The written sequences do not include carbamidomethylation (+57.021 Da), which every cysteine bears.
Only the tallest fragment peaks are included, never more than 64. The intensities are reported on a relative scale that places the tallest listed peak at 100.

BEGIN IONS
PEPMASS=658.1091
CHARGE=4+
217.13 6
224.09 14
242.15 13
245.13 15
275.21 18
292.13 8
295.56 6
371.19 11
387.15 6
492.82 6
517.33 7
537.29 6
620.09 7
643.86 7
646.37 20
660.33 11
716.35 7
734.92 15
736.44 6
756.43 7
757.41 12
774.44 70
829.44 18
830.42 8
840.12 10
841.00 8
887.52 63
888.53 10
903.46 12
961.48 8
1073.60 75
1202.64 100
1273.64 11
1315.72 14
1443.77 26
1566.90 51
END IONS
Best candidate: IGITCRQPFLGALEWIQEEIKK (0.99)
Modified residues: only the fixed ones | Calculated monoisotopic mass: 2628.4098 Da | Bonds covered: 10 of 21 | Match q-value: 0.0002 | Protein: DNA-directed RNA polymerase subunit Rpo7 (rpoE', A0A060HG43) | Taxon: Nitrososphaera viennensis | Measured neutral mass: 2628.407 Da
Fragment ions: int PF-CO 217.13, int IQ 242.15, int PF 245.13, y2+ 275.21, int IQE 371.19, int QEE 387.15, y4+ 517.33, y5+ 646.37, y6-H2O+ 756.43, y6-NH3+ 757.41, y6+ 774.44, b7+ 829.44, y7+ 887.52, y8+ 1073.60, y9+ 1202.64, y10+ 1315.72, y12+ 1443.77

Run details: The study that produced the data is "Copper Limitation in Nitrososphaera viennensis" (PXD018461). Taxonomy: Nitrososphaera viennensis EN76. The enzyme used for digestion was trypsin. The spectra were recorded on Q Exactive Plus. Fragments with a clear isotope pattern were recalculated as singly charged ions.